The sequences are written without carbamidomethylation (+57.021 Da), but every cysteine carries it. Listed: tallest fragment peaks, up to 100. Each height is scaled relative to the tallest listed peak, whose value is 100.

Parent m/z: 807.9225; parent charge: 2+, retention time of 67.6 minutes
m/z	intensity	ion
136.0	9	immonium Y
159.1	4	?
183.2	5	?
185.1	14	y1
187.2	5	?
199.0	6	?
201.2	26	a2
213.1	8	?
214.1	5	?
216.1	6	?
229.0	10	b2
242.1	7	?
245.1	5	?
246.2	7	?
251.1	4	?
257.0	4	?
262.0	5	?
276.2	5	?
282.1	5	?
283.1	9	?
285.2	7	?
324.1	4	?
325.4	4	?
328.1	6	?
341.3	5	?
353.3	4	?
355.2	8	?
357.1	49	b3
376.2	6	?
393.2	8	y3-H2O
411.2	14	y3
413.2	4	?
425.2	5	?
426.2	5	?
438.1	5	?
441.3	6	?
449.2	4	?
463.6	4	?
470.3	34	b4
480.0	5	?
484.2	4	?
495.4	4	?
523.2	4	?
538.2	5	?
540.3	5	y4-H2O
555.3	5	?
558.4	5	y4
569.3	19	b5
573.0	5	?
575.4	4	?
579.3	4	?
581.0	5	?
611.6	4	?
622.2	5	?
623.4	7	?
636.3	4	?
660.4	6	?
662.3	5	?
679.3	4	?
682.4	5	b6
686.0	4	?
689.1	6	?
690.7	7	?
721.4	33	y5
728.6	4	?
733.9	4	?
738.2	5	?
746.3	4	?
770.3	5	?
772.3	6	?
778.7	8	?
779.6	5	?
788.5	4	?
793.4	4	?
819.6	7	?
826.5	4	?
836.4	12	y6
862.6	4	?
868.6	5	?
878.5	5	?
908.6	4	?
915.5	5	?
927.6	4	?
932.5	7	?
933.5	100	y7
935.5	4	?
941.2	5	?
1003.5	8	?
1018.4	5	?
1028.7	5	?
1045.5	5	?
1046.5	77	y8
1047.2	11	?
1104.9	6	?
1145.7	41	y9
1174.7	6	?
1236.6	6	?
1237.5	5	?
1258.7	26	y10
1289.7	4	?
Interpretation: DLQLVLPDYFPER[Label:13C(6)15N(4)]
Assignment confidence: secure
Mods: a heavy SILAC label on R13; Error: -1.5 ppm; Explained intensity: 53%; Cleavages seen: 10 of 12; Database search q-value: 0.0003; Taxon: Homo sapiens

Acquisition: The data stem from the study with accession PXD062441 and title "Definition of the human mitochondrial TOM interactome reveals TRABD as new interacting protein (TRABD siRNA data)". The specimen is from Homo sapiens. Conditions of this sample: strain: HEK293 Flp-In T-REx; material: whole cell lysate; medium: SILAC DMEM high glucose with 10% dialyzed FBS; time: 72 h after siRNA transfection; silac mix: TRABD siRNA versus non-targeting siRNA. Proteins were subjected to digestion with trypsin. The peptide ions were fragmented by HCD; the mass spectrometer was Orbitrap Ascend. Fragment m/z values are accurate only to about 0.5.